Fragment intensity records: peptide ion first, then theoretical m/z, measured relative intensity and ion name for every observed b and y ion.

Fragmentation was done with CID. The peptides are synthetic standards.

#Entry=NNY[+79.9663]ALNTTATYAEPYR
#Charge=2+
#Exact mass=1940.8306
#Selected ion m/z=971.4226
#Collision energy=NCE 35
435.235=1000 y3
472.123=190 b3
543.160=250 b4
564.278=560 y4
635.315=670 y5
656.244=330 b5
735.865=40 y13^2
770.287=180 b6
798.378=680 y6
857.380=40 y14^2
871.335=230 b7
899.426=680 y7
914.401=50 y15^2
1043.419=100 b9
1071.510=600 y9
1144.467=120 b10
1172.558=540 y10
1286.601=740 y11
1307.530=140 b11
1378.568=210 b12
1399.685=310 y12
1470.722=250 y13
1507.610=550 b13
1713.752=40 y14
1767.726=50 b15

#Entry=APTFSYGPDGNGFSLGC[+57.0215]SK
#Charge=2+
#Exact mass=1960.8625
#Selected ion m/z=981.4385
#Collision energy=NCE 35
394.175=40 y3
417.213=50 b4
451.197=190 y4
485.227=30 y9^2
504.245=50 b5
564.281=120 y5
619.777=20 y12^2
648.288=50 y13^2
651.313=260 y6
667.309=150 b6
724.330=110 b7
729.820=60 y14^2
773.336=30 y15^2
798.381=90 y7
821.383=20 b8
846.870=100 y16^2
855.403=220 y8
897.394=50 y17^2
936.410=400 b9
945.920=100 y18^2
969.446=70 y9
993.431=20 b10
1026.467=600 y10
1107.474=70 b11
1141.494=40 y11
1164.496=30 b12
1238.547=530 y12
1295.568=1000 y13
1311.564=100 b13
1398.596=30 b14
1458.632=310 y14
1511.680=70 b15
1545.664=240 y15
1692.732=40 y16
1728.732=20 b17
1793.780=30 y17
1815.764=10 b18

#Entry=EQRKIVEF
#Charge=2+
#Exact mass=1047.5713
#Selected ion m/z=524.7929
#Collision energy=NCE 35
166.086=111 y1
258.108=127 b2
271.656=79 b4^2
295.129=48 y2
318.192=48 y5^2
377.732=63 b6^2
394.197=48 y3
396.242=730 y6^2
414.210=48 b3
442.253=778 b7^2
460.272=397 y7^2
507.281=1000 y4
542.305=48 b4
635.376=95 y5
655.389=143 b5
754.457=349 b6
791.477=79 y6
883.500=79 b7

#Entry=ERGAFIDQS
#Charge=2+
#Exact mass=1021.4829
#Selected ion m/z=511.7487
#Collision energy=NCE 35
234.108=20 y2
349.135=60 y3
395.198=30 b7^2
414.210=30 b4
447.227=20 y8^2
459.227=1000 b8^2
462.219=20 y4
561.278=40 b5
609.288=50 y5
674.362=150 b6
789.389=60 b7
917.448=10 b8

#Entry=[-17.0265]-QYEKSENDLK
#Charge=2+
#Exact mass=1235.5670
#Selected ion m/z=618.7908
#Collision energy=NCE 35
260.197=380 y2
275.103=40 b2
310.140=10 b5^2
375.224=60 y3
404.145=20 b3
417.222=220 y7^2
481.743=50 y8^2
489.267=230 y4
532.240=70 b4
545.738=10 b9^2
563.275=20 y9^2
705.341=1000 y6
748.315=120 b6
833.436=160 y7
862.358=50 b7
962.479=20 y8
977.385=770 b8
1090.469=130 b9

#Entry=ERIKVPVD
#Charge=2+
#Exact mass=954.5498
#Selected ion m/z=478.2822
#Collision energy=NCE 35
233.113=30 y2
286.151=50 b2
313.703=30 b5^2
330.166=480 y3
362.229=300 b6^2
399.235=40 b3
411.763=1000 b7^2
413.761=490 y7^2
429.234=70 y4
527.330=130 b4
557.329=10 y5
626.398=680 b5
670.413=30 y6
723.451=20 b6

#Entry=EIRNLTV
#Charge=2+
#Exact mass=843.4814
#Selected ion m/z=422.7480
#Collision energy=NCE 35
219.134=483 y2
243.134=69 b2
313.685=69 b5^2
332.218=276 y3
358.227=34 y6^2
364.208=1000 b6^2
399.235=241 b3
446.261=103 y4
602.362=207 y5
626.362=345 b5
727.410=689 b6

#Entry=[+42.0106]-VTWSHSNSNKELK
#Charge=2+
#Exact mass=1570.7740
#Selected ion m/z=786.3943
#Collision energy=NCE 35
243.134=100 b2
260.197=180 y2
370.672=70 b6^2
389.239=90 y3
416.730=50 y7^2
427.693=30 b7^2
429.213=160 b3
460.246=30 y8^2
471.209=180 b8^2
516.245=100 b4
517.334=110 y4
528.775=130 y9^2
572.291=300 y10^2
592.278=130 b10^2
631.377=180 y5
653.304=160 b5
656.799=660 b11^2
665.331=460 y11^2
713.341=700 b12^2
715.855=1000 y12^2
718.409=200 y6
740.336=300 b6
832.452=200 y7
854.379=140 b7
919.484=680 y8
941.411=130 b8
1055.454=180 b9
1056.543=810 y9
1143.575=450 y10
1183.549=170 b10
1312.592=150 b11
1329.655=70 y11
1425.676=130 b12

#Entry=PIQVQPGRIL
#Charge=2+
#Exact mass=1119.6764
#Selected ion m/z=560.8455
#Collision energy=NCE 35
211.144=140 b2
245.186=30 y2
339.203=550 b3
401.287=20 y3
438.271=450 b4
455.777=110 y8^2
458.309=30 y4
495.298=460 b9^2
512.319=30 y9^2
555.361=1000 y5
566.330=40 b5
663.382=20 b6
683.420=400 y6
782.488=370 y7
876.505=30 b8
910.547=400 y8
989.589=40 b9
1023.631=20 y9

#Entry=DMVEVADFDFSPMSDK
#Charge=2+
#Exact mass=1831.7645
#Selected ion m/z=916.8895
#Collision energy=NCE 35
346.143=80 b3
349.172=110 y3
463.700=10 y8^2
475.186=200 b4
480.212=30 y4
574.254=310 b5
577.265=870 y5
594.747=10 y10^2
630.266=30 y11^2
645.291=310 b6
664.297=960 y6
679.800=30 y12^2
744.322=90 y13^2
760.318=230 b7
793.856=190 y14^2
811.365=320 y7
907.387=1000 b8
926.392=540 y8
1022.414=200 b9
1073.461=390 y9
1169.482=610 b10
1188.488=840 y10
1256.514=800 b11
1259.525=960 y11
1358.593=320 y12
1484.607=120 b13
1487.636=200 y13
1571.639=60 b14
1686.666=80 b15

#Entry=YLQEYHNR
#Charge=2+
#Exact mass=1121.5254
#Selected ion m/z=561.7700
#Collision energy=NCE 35
175.119=27 y1
277.155=200 b2
289.162=253 y2
295.146=13 y4^2
405.213=160 b3
423.696=586 y6^2
426.221=413 y3
480.238=387 y7^2
534.256=147 b4
589.284=533 y4
697.319=67 b5
718.327=760 y5
834.378=227 b6
846.385=1000 y6
948.421=67 b7
959.469=27 y7

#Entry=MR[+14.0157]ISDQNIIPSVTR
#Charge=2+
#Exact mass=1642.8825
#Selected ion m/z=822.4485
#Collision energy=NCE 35
276.167=10 y2
302.165=20 b2
375.235=10 y3
462.267=10 y4
486.750=30 b8^2
502.281=10 b4
543.292=10 b9^2
559.320=290 y5
617.308=880 b5
635.335=30 b11^2
672.404=120 y6
735.393=10 b13^2
745.366=30 b6
756.928=30 y13^2
785.488=90 y7
859.409=30 b7
899.531=60 y8
972.493=80 b8
1027.589=1000 y9
1085.577=320 b9
1142.616=50 y10
1229.648=80 y11
1269.662=20 b11
1342.733=110 y12
1368.730=20 b12
1469.778=60 b13

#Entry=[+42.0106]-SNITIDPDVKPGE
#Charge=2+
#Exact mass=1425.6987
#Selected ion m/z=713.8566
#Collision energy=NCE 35
302.135=370 y3
322.666=20 y6^2
357.177=170 b3
428.706=40 y8^2
430.230=600 y4
458.225=240 b4
485.248=30 y9^2
529.298=270 y5
535.772=80 y10^2
571.309=300 b5
592.314=60 y11^2
611.819=100 b11^2
640.330=330 b12^2
644.325=130 y6
649.335=190 y12^2
686.336=270 b6
741.378=480 y7
783.388=200 b7
856.405=1000 y8
898.415=110 b8
969.489=280 y9
997.484=910 b9
1070.536=310 y10
1125.579=280 b10
1183.620=20 y11
1279.653=20 b12

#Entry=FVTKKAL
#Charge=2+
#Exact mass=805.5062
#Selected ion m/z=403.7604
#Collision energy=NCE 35
132.102=30 y1
203.139=40 y2
230.168=40 y4^2
247.144=230 b2
280.692=70 y5^2
330.226=100 y6^2
331.234=80 y3
338.213=120 b6^2
348.192=20 b3
459.329=60 y4
560.377=1000 y5
604.382=50 b5
659.445=50 y6
675.419=70 b6